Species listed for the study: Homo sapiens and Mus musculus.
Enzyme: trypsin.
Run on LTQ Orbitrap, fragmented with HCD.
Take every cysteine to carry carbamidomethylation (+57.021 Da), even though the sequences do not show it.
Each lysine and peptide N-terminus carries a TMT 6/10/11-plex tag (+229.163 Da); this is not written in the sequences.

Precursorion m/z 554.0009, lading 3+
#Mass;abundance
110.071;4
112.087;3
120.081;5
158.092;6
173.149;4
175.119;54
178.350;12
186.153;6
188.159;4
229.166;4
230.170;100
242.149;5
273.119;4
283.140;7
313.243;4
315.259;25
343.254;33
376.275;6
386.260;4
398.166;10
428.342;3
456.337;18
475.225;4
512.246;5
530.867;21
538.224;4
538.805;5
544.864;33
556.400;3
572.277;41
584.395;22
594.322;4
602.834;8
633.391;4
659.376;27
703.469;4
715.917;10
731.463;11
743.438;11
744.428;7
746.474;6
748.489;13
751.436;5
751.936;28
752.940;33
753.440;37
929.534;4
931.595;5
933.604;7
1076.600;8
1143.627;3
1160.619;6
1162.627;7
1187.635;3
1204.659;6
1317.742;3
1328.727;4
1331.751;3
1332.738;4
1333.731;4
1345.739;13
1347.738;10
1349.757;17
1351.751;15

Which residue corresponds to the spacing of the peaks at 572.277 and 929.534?
Taking the difference yields 357.257, in agreement with lysine (K) with a TMT 6/10/11-plex tag, residue mass 357.258.

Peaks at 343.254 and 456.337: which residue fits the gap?
A difference of 113.083 is observed; it matches leucine or isoleucine (L/I), residue mass 113.084.

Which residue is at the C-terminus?
Arginine, i.e. R.

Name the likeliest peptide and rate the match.
IIQFKPGQDR
Assignment confidence: high

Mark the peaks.
112.087 imm R-17, 120.081 imm F, 158.092 y1-17, 175.119 y1, 230.170 whole tag, 242.149 internal IQ, 273.119 y2-17, 283.140 internal PGQ, 315.259 a1, 343.254 b1, 398.166 internal PGQD, 428.342 a2, 456.337 b2, 475.225 y4, 538.805 y7^2+, 544.864 b5^2+, 556.400 a3, 572.277 y5, 584.395 b3, 594.322 y8-17^2+, 602.834 y8^2+, 633.391 internal QFK, 659.376 y9^2+, 703.469 a4, 731.463 b4, 743.438 b9^2+, 746.474 internal IQFK, 929.534 y6, 1076.600 y7, 1187.635 y8-17, 1204.659 y8, 1317.742 y9

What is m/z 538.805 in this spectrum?
The signal at m/z 538.805 is annotated y7^2+: the last 7 residues (FKPGQDR), charge 2+.